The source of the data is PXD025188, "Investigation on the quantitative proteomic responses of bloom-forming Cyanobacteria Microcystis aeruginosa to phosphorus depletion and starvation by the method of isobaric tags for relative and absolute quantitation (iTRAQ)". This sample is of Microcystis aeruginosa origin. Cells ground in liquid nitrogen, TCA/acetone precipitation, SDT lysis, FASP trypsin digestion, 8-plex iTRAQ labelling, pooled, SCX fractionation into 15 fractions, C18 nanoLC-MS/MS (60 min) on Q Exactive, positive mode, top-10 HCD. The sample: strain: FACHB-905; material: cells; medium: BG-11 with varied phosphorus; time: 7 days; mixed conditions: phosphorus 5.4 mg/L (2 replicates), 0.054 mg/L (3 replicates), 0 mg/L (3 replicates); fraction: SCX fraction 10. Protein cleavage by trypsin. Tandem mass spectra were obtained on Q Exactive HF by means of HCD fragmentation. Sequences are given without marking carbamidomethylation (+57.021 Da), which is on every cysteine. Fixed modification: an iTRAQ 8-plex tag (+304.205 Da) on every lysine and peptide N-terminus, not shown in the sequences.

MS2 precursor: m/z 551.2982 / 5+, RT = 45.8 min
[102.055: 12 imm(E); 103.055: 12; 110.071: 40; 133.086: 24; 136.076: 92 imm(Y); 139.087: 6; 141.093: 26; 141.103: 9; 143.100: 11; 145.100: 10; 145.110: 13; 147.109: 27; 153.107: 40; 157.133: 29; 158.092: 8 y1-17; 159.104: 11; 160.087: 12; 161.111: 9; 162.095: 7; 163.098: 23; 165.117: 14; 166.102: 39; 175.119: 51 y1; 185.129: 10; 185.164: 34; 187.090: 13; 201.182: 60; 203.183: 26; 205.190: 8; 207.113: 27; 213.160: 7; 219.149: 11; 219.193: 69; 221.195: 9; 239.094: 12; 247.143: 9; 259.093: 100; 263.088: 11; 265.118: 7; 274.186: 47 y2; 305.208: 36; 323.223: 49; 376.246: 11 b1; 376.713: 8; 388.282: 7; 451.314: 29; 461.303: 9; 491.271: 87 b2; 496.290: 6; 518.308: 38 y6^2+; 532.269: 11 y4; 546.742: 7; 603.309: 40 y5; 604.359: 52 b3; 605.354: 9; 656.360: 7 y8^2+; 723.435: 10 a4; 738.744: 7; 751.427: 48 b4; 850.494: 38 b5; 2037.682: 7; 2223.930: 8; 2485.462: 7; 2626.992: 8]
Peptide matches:
* ADLFVIAYEDEFKAEEVR - 0.99
Modified residues: only the fixed ones
Monoisotopic mass: 2751.4581 Da
Neutral mass: 2751.455 Da